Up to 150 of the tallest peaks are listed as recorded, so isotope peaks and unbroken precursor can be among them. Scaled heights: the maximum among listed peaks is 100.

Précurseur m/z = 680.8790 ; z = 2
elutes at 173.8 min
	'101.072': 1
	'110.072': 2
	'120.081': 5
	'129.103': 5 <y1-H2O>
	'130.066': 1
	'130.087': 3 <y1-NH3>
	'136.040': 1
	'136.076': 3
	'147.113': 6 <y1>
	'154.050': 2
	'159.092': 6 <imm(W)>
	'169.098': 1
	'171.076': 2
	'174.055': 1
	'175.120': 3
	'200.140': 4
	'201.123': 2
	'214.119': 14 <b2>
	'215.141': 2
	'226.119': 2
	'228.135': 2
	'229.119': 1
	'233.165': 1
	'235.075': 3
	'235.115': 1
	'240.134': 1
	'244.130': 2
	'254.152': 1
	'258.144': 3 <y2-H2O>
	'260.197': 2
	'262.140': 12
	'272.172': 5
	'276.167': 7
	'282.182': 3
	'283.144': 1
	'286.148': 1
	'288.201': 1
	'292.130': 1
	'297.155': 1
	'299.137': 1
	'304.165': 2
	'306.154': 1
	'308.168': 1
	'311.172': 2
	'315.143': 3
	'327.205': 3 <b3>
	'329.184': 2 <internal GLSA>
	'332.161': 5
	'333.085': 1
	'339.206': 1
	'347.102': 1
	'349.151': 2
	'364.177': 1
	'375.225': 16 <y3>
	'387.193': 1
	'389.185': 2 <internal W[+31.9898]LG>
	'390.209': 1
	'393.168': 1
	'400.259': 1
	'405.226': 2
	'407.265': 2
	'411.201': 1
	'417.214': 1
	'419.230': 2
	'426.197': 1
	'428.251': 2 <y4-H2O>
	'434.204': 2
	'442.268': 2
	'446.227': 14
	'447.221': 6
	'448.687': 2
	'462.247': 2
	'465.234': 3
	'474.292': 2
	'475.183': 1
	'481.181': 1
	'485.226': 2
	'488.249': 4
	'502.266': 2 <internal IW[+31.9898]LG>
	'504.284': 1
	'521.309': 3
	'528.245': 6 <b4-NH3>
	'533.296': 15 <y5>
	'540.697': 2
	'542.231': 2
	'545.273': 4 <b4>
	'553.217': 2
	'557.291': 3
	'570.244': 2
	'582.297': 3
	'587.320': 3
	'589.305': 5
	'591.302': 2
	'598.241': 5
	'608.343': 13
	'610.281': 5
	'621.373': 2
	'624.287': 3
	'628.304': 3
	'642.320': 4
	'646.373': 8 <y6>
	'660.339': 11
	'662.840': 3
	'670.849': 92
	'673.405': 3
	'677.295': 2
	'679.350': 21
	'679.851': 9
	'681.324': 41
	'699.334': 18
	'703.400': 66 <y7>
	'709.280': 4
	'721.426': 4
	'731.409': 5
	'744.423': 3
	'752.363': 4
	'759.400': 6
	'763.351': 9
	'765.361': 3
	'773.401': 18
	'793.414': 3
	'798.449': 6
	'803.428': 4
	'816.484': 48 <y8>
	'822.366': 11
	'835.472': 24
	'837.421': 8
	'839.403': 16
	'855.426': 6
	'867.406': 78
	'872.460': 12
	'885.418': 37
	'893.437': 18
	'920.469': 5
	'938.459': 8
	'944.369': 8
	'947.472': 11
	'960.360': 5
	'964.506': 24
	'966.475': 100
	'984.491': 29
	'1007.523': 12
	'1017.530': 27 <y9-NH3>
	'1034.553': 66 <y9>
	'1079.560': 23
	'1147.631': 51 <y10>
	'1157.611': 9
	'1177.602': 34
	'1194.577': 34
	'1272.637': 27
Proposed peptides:
1. VNIW[+31.9898]LGLSAVEK | 90%
Chemical formula: C62H101N15O19
Precursor mass error: +2.7 ppm
Bond coverage: 8 of 11
Protein: Myoferlin (MYOF, Q9NZM1)

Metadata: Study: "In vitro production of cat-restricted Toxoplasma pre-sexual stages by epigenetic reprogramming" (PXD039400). The study covers Homo sapiens and Toxoplasma gondii RH. Recorded for this sample: strain: RH AP2XII-1 mAID / AP2XI-2 mAID; material: infected human foreskin fibroblast cells; genotype: AP2XII-1 and AP2XI-2 conditional double knockdown (auxin-inducible degron); treatment: indole-3-acetic acid (AP2 depletion); time: 48 h; medium: DMEM with 10% fetal bovine serum. Protease: trypsin. The instrument in this experiment was Q Exactive HF.